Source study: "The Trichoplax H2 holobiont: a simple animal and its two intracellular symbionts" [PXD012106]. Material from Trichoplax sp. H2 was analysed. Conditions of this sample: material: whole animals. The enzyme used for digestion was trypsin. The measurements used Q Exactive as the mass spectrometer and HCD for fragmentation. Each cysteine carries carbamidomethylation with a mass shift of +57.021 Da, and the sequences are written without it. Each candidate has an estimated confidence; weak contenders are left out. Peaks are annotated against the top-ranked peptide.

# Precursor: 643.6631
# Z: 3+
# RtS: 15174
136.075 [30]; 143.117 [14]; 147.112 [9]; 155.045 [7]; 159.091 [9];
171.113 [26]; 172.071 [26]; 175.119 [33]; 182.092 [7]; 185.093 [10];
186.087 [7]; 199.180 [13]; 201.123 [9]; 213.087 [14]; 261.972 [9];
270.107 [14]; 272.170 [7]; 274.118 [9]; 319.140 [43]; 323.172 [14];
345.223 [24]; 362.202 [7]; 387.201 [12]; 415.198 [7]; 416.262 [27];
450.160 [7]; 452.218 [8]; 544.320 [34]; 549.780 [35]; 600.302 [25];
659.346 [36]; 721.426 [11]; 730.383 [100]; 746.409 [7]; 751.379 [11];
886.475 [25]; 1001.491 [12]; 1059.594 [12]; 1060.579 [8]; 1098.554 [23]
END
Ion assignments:
mz,ion
175.119,y1 +R
345.223,y3 +GL
416.262,y4 +A
544.320,y5 +Q
659.346,y6 +D
886.475,y9 +GVA
1001.491,y10 +D
1098.554,y11 +P
549.780,y11++
600.302,y12++ +T
172.071,b2 +GN
319.140,b3 +F
730.383,b7
155.045,b2-NH3
415.198,b4-NH3
143.117,int AV-CO
171.113,int AV
185.093,int PD-CO
201.123,int VT
213.087,int PD
270.107,int PDG
First choice: GNFIQAVTPDGVADQAGLR - 99%
Mass error: -4.0 ppm
Bond coverage: 11 of 18
Protein match: PDZ domain-containing protein (TRIADDRAFT_52081, B3RLQ2)
Precursor neutral mass: 1927.967 Da
Residues whose order the peaks leave open: G1-N2, I4-V7, G11-A13, G17-L18